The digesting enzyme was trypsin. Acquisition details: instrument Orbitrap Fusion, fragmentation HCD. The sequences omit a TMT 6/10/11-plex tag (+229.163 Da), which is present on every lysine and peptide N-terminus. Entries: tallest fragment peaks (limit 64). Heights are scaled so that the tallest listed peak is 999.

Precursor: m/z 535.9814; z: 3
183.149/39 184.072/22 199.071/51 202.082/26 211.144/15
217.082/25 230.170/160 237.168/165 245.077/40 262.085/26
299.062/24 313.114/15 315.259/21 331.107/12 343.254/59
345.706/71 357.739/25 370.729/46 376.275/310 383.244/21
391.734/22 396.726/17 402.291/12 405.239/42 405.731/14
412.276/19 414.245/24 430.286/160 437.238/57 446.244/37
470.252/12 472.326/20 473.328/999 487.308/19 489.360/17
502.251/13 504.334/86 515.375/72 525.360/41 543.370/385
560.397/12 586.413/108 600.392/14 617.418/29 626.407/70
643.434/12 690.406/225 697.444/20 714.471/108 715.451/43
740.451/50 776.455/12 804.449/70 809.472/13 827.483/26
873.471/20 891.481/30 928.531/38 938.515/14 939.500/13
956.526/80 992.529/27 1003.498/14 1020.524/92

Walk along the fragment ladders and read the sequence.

The neutral mass of the precursor (m/z 535.9814, 3+) is 1604.922 Da.

y ions read from the C-terminal end; the starting point is water plus a proton (19.018):
y1 376.275: +357.257 = K(+229.16)
y2 473.328: +97.053 = P
y3 586.413: +113.085 = L/I
y4 715.451: +129.038 = E
From the final y ion to the whole peptide (MH+): 890.48 = a gap that this step does not resolve

We read the b series from the N-terminus, starting from a proton (1.007):
b1 343.254: +342.247 = L/I with the terminal +229.16
b2 430.286: +87.032 = S
b3 543.370: +113.084 = L/I
b4 690.406: +147.036 = M(+15.99)
b5 804.449: +114.043 = N
b6 891.481: +87.032 = S
b7 1020.524: +129.043 = E
The whole peptide (MH+ - H2O) lies 567.40 above the last b ion, matching a gap that this step does not resolve

The matching sequence is LSIM(ox)NSELPK, which has a calculated mass of 1604.921 Da. The masses do not tell L from I, so that choice is not read from the ladders.

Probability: 99%
Fragment ions: y1 (376.275), y2 (473.328), y2++ (237.168), y3 (586.413), y4 (715.451), b1 (343.254), b2 (430.286), b3 (543.370), b4 (690.406), b5 (804.449), b6 (891.481), b7 (1020.524), y4-H2O (697.444), b2-H2O (412.276), b3-H2O (525.360), b4-CH4SO (626.407), b5-CH4SO (740.451), b6-CH4SO (827.483), b6-H2O (873.471), b7-CH4SO (956.526), b7-NH3 (1003.498), a1 (315.259), a2 (402.291), a3 (515.375), a5 (776.455), a7 (992.529), internal LP-CO (183.149), internal NS-H2O (184.072), internal SE-H2O (199.071), internal NS (202.082), internal LP (211.144), internal SE (217.082), internal M(ox)N (262.085), intact tag (230.170)